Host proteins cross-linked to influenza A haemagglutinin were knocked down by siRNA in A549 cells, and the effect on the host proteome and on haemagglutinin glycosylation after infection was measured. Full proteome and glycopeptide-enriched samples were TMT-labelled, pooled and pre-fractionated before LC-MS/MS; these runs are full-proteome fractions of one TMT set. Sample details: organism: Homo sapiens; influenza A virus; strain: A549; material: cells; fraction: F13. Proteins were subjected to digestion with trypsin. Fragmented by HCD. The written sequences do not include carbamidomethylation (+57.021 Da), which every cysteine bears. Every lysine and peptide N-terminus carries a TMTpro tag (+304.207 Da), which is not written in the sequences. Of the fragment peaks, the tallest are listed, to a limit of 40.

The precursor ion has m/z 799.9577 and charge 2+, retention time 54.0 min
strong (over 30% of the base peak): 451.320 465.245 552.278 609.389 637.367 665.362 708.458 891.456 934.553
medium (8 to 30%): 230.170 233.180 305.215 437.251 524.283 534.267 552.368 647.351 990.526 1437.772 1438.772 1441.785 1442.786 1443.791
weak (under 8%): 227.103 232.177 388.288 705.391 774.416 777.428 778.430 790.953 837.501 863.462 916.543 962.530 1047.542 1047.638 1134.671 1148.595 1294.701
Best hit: CSLPEVGTK
Posterior probability: 0.99
PTMs: only the fixed ones; Theoretical neutral mass: 1597.8995 Da; Error: +0.9 ppm; Share of listed intensity explained: 78%; Bond coverage: 8 of 8; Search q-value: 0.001; Protein match: Glycine cleavage system H protein, mitochondrial (GCSH, P23434); Protein positions: 85-93; Taxon: Homo sapiens; Stretches of unproven order: none
Annotated peaks: y1 (451.320), y2 (552.368), y3 (609.389), y4 (708.458), y5 (837.501), y6 (934.553), y7 (1047.638), y8 (1134.671), b1 (465.245), b2 (552.278), b3 (665.362), b5 (891.456), b6 (990.526), b7 (1047.542), b8 (1148.595), y6-H2O (916.543), b2-H2O (534.267), b3-H2O (647.351), a1 (437.251), a2 (524.283), a3 (637.367), a5 (863.462), a6 (962.530), parent-H2O++ (790.953), internal PE (227.103), whole tag (305.215)